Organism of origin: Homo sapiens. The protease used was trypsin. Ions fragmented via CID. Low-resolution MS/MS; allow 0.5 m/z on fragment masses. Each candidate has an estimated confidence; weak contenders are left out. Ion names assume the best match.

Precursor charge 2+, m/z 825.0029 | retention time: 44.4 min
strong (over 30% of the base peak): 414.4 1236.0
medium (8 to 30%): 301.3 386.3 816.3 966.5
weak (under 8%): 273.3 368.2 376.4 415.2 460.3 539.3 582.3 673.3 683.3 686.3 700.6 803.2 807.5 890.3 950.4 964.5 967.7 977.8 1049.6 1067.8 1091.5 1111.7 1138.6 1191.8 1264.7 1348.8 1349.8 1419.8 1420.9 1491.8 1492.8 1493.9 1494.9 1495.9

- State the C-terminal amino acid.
  Residue: arginine (R).

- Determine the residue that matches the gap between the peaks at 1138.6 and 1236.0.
  Gap 97.4: proline (P), residue mass 97.1.

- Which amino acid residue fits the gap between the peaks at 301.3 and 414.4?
  Delta = 113.1; match: leucine or isoleucine (L/I) (residue mass 113.1).

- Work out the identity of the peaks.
  y9 966.5 | y10 1067.8 | y11 1138.6 | y12 1236.0 | y13 1348.8 | b1 301.3 | b2 414.4 | b5 683.3 | b8 950.4 | b11 1264.7 | y3-NH3 368.2 | a1 273.3 | a2 386.3 | precursor-H2O++ 816.3 | b2 isotope 415.2 | y9 isotope 967.7 | y13 isotope 1349.8

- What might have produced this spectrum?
  * (tmt)-AIPATPVAVSQPIR, probability 99%

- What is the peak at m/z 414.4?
  Assignment for m/z 414.4: b2, i.e. the first 2 residues (AI), charge 1+.

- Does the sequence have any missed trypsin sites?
  There are none.